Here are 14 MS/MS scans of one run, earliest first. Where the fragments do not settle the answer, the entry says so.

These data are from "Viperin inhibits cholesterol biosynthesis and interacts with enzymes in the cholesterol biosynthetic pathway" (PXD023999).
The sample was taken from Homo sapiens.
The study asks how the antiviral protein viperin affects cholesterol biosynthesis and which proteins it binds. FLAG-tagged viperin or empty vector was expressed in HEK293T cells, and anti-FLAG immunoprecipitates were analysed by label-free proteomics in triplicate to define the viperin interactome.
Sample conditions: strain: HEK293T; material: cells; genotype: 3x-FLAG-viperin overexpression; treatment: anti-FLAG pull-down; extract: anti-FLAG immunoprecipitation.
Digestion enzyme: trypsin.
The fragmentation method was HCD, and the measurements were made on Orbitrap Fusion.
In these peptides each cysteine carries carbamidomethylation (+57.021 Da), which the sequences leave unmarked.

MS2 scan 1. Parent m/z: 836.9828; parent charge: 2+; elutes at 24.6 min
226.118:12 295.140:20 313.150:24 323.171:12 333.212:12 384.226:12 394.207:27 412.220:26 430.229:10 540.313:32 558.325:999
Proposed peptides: unassigned

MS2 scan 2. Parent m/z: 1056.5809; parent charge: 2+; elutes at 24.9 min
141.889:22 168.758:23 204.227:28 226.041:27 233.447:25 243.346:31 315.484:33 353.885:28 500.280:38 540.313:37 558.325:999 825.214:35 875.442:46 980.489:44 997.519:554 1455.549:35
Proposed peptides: none found

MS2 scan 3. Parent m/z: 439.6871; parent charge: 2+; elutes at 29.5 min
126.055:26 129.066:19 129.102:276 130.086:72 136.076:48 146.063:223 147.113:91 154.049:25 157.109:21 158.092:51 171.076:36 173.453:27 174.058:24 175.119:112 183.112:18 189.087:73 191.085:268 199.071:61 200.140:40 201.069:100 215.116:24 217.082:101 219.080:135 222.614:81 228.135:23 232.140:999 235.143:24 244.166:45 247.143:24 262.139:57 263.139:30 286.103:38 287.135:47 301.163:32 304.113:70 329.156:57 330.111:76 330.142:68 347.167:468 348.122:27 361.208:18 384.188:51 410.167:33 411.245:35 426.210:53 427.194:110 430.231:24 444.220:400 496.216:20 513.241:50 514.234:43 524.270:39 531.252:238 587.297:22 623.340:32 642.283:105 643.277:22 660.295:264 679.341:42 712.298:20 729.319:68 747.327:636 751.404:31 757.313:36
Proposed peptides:
  MSESPN(+0.98)GR: 99%
Calculated monoisotopic mass: 877.3600 Da; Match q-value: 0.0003; Protein's organism: Homo sapiens
Fragment assignments: y(1)+ at 175.12 | y(2)+ at 232.14 | y(3)+ at 347.17 | y(4)+ at 444.22 | y(4)++ at 222.61 | y(5)+ at 531.25 | y(6)+ at 660.30 | y(7)+ at 747.33 | b(2)+ at 219.08 | b(3)+ at 348.12 | y(1)-H2O+ at 157.11 | y(1)-NH3+ at 158.09 | y(2)-NH3+ at 215.12 | y(3)-H2O+ at 329.16 | y(3)-NH3+ at 330.14 | y(4)-H2O+ at 426.21 | y(4)-NH3+ at 427.19 | y(5)-H2O+ at 513.24 | y(6)-H2O+ at 642.28 | y(7)-H2O+ at 729.32 | b(2)-H2O+ at 201.07 | b(3)-H2O+ at 330.11 | a(2)+ at 191.09 | internal-SE-CO at 189.09 | internal-SE-H2O at 199.07 | internal-SE at 217.08 | internal-SES-H2O at 286.10 | internal-SES at 304.11

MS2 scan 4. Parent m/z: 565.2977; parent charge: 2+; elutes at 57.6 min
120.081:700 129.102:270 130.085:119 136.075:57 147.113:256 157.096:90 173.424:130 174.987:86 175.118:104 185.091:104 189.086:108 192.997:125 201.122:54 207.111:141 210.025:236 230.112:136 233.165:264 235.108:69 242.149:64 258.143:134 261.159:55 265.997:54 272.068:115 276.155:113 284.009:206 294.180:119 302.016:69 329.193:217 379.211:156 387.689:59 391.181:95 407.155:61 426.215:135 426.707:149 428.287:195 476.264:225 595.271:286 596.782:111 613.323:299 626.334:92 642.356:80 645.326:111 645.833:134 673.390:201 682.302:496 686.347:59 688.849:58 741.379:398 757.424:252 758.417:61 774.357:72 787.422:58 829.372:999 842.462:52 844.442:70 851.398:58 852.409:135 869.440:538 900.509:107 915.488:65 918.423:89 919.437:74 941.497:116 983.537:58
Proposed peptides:
  FLQQHFGPR: 99%
Calculated monoisotopic mass: 1128.5829 Da; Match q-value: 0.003; Protein's organism: Homo sapiens
Fragment assignments: y(1)+ at 175.12 | y(3)+ at 329.19 | y(4)+ at 476.26 | y(5)+ at 613.32 | y(6)+ at 741.38 | y(7)+ at 869.44 | b(2)+ at 261.16 | y(7)-NH3+ at 852.41 | y(7)-NH3++ at 426.71 | a(2)+ at 233.17 | immonium F at 120.08

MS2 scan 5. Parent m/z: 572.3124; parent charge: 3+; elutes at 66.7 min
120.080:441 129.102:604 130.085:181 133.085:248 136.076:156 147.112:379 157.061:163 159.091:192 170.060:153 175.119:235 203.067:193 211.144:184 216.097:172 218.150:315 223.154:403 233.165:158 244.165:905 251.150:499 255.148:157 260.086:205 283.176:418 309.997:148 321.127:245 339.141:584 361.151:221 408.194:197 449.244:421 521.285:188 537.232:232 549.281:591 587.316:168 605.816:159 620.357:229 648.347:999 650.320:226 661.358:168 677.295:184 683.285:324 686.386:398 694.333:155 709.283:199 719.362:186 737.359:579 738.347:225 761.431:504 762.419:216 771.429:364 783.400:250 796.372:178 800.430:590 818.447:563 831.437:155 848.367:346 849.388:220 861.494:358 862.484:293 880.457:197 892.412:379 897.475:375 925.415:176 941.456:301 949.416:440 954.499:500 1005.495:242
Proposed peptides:
  SNHPIVLGPNNTNLPK: 99%
Calculated monoisotopic mass: 1713.9162 Da; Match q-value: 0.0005; Protein's organism: Homo sapiens
Fragment assignments: y(1)+ at 147.11 | y(2)+ at 244.17 | y(6)+ at 686.39 | y(7)+ at 800.43 | y(8)+ at 897.48 | y(8)++ at 449.24 | y(9)+ at 954.50 | b(3)+ at 339.14 | b(5)+ at 549.28 | b(6)+ at 648.35 | b(7)+ at 761.43 | b(8)+ at 818.45 | y(1)-H2O+ at 129.10 | y(1)-NH3+ at 130.09 | y(7)-NH3+ at 783.40 | y(8)-NH3+ at 880.46 | b(3)-H2O+ at 321.13 | a(5)+ at 521.29

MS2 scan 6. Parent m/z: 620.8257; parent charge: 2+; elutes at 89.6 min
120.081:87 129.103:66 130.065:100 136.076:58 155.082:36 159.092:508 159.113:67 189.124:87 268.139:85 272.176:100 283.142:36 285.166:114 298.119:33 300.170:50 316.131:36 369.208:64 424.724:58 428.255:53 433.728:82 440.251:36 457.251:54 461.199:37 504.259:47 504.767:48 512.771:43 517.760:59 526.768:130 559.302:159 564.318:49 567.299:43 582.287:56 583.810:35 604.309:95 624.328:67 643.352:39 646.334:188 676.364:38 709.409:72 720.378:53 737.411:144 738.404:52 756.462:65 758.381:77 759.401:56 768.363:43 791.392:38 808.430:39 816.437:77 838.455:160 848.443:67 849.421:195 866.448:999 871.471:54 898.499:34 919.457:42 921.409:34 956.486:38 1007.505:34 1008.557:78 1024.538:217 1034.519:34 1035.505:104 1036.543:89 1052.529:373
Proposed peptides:
  QRPGQGLEWIG: 99%
Calculated monoisotopic mass: 1239.6360 Da; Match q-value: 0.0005
Fragment assignments: y(2)+ at 189.12 | y(9)+ at 956.49 | b(2)+ at 285.17 | b(5)+ at 567.30 | b(6)+ at 624.33 | b(7)+ at 737.41 | b(7)++ at 369.21 | b(8)+ at 866.45 | b(8)++ at 433.73 | b(9)+ at 1052.53 | b(9)++ at 526.77 | b(2)-NH3+ at 268.14 | b(7)-NH3+ at 720.38 | b(8)-H2O+ at 848.44 | b(8)-NH3+ at 849.42 | b(8)-H2O++ at 424.72 | b(9)-H2O+ at 1034.52 | b(9)-NH3+ at 1035.51 | b(9)-H2O++ at 517.76 | a(7)+ at 709.41 | a(8)+ at 838.46 | a(9)+ at 1024.54 | internal-PG at 155.08 | internal-WI-CO at 272.18 | internal-PGQ at 283.14 | internal-EW-H2O at 298.12 | internal-WI at 300.17 | internal-EW at 316.13 | internal-PGQGLE at 582.29 | immonium W at 159.09

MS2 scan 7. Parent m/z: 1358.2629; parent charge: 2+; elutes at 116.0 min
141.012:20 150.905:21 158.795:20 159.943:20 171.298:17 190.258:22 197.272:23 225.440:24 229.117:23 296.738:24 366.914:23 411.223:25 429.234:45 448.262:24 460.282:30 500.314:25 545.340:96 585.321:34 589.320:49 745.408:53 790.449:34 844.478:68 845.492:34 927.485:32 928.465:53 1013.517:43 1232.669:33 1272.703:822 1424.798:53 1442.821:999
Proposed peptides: unknown

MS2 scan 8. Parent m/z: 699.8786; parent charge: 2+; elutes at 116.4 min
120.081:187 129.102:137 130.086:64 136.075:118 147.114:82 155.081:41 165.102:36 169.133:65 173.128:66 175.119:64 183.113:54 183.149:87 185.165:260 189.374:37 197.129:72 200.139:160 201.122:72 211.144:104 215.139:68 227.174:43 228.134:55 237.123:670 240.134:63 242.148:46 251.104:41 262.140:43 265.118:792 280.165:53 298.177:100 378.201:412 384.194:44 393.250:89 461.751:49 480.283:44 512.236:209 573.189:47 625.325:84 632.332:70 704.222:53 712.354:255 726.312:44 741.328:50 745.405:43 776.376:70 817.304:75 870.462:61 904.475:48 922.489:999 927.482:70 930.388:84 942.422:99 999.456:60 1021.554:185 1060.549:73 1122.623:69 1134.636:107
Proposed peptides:
  TYLVPISISYDK: 99%
Calculated monoisotopic mass: 1397.7442 Da; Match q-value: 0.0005; Protein's organism: Homo sapiens
Fragment assignments: y(1)+ at 147.11 | y(2)+ at 262.14 | y(4)+ at 512.24 | y(5)+ at 625.33 | y(6)+ at 712.35 | y(8)+ at 922.49 | y(8)++ at 461.75 | y(9)+ at 1021.55 | y(10)+ at 1134.64 | b(2)+ at 265.12 | b(3)+ at 378.20 | y(1)-H2O+ at 129.10 | y(1)-NH3+ at 130.09 | y(8)-H2O+ at 904.48 | a(2)+ at 237.12 | internal-VP-CO at 169.13 | internal-IS-CO at 173.13 | internal-IS-H2O at 183.11 | internal-PI-CO at 183.15 | internal-VP at 197.13 | internal-IS at 201.12 | internal-PI at 211.14 | internal-SY at 251.10 | internal-PIS-H2O at 280.17 | internal-PIS at 298.18 | immonium Y at 136.08

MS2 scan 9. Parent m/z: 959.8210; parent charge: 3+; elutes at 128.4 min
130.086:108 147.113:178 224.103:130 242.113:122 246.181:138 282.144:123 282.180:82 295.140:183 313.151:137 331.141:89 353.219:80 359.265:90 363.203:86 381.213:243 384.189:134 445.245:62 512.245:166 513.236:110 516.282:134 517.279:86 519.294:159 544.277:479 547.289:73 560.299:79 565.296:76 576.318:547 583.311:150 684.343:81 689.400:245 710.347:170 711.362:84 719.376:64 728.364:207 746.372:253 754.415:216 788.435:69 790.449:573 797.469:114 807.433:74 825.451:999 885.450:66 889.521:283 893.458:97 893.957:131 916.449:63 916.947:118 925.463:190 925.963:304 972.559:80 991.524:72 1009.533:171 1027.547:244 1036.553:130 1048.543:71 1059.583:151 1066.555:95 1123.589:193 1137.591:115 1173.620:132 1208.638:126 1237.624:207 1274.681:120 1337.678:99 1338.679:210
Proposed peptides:
  TTPPSVYPLAPGSAAQTNSM(+15.99)VTLGCLVK with an M+1 precursor: 90%
Calculated monoisotopic mass: 2875.4460 Da
Fragment assignments: y(1)+ at 147.11 | y(2)+ at 246.18 | y(3)+ at 359.27 | y(4)+ at 519.29 | y(5)+ at 576.32 | y(6)+ at 689.40 | y(7)+ at 790.45 | y(8)+ at 889.52 | y(9)+ at 1036.55 | y(10)+ at 1123.59 | y(11)+ at 1237.62 | y(12)+ at 1338.68 | y(18)++ at 925.46 | y(26)++ at 1337.68 | b(6)+ at 583.31 | b(7)+ at 746.37 | b(10)+ at 1027.55 | y(1)-NH3+ at 130.09 | y(9)-CH4SO+ at 972.56 | y(10)-CH4SO+ at 1059.58 | y(12)-CH4SO+ at 1274.68 | y(18)-CH4SO++ at 893.46 | y(18)-H2O++ at 916.45 | y(18)-NH3++ at 916.95 | b(3)-H2O+ at 282.14 | b(6)-H2O+ at 565.30 | b(7)-H2O+ at 728.36 | b(10)-H2O+ at 1009.53 | internal-PGS-H2O at 224.10 | internal-PGS at 242.11 | internal-PLA at 282.18 | internal-APGS at 313.15 | internal-LGC at 331.14 | internal-PPSV at 381.21 | internal-PGSAA at 384.19 | internal-YPLA at 445.25 | internal-PGSAAQ at 512.25 | internal-PPSVY at 544.28 | y(18)-CH4SO++ isotope at 893.96 | y(18)++ isotope at 925.96

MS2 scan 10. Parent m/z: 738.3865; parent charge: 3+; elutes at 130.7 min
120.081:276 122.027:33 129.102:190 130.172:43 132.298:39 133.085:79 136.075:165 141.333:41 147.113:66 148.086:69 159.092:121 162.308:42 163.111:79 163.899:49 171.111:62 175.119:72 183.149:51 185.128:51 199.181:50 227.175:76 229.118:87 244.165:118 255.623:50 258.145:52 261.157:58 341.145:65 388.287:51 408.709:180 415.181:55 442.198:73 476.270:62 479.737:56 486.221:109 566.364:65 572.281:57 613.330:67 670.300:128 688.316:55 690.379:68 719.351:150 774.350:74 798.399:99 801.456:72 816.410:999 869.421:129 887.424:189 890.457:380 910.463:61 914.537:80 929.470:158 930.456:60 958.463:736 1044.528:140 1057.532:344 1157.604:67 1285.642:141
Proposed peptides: not identified

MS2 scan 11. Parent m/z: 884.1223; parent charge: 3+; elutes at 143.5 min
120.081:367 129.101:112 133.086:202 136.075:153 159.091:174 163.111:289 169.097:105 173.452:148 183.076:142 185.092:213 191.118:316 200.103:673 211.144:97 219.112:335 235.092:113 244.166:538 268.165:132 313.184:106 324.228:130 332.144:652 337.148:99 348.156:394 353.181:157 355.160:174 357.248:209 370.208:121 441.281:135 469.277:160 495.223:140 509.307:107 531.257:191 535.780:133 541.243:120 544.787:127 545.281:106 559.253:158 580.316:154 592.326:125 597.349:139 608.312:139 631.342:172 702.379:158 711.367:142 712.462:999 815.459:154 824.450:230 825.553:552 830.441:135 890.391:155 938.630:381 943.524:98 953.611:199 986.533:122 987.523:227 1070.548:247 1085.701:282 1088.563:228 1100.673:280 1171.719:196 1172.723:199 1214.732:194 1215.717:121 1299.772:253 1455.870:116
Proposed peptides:
  NAAEAMLLQLGYKASTNLQDQLEK with an M+1 precursor: 35%
Fragment assignments: y(8)+ at 987.52 | y(9)+ at 1088.56 | y(9)++ at 544.79 | b(13)++ at 702.38 | y(1)-H2O+ at 129.10 | y(9)-H2O+ at 1070.55 | y(9)-H2O++ at 535.78 | immonium Y at 136.08

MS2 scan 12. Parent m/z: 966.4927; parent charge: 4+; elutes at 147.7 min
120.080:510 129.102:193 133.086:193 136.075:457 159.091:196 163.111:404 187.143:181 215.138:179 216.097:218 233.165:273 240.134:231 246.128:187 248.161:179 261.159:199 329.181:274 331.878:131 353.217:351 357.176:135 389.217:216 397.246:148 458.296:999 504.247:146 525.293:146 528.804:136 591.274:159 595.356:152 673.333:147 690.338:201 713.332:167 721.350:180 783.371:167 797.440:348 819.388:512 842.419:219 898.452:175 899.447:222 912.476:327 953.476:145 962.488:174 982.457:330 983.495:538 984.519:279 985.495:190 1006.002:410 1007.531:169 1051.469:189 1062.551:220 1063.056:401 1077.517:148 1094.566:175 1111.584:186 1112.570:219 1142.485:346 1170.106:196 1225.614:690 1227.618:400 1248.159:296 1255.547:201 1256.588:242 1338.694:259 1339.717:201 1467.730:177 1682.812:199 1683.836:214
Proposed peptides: unidentified

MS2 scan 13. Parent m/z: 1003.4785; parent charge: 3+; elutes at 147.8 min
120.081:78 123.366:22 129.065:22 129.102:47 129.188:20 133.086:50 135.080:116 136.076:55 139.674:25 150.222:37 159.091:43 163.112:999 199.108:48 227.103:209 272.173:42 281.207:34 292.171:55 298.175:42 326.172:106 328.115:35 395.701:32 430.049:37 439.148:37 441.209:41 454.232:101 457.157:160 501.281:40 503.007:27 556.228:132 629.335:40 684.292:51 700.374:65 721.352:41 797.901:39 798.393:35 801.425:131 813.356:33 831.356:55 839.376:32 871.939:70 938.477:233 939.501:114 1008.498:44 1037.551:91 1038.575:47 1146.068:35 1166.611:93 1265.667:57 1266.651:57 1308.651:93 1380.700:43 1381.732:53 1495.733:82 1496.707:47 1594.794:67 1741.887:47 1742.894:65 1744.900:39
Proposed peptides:
  KGSSNNQDVVTCDM(+15.99)ACKGLLQQVQGPR with an M+2 precursor: 55%
Fragment assignments: y(2)+ at 272.17 | y(14)++ at 801.43 | y(20)++ at 1146.07 | b(8)+ at 831.36 | b(8)-H2O+ at 813.36

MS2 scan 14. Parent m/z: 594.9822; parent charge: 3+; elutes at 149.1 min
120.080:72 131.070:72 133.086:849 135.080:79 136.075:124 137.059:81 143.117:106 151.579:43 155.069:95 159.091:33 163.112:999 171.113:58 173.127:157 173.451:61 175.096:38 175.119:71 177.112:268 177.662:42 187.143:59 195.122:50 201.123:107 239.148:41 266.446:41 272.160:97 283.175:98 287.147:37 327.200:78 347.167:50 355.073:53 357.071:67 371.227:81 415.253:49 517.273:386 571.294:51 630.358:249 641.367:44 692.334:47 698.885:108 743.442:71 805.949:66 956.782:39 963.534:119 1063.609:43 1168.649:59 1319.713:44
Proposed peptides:
  SLAVMSMVGYILGLGDR with an M+1 precursor: 99%
Calculated monoisotopic mass: 1780.9216 Da; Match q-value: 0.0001; Protein's organism: Homo sapiens
Fragment assignments: y(1)+ at 175.12 | y(3)+ at 347.17 | y(5)+ at 517.27 | y(6)+ at 630.36 | y(7)+ at 743.44 | y(9)+ at 963.53 | b(2)+ at 201.12 | b(3)+ at 272.16 | b(4)+ at 371.23 | b(6)-H2O+ at 571.29 | a(2)+ at 173.13 | immonium Y at 136.08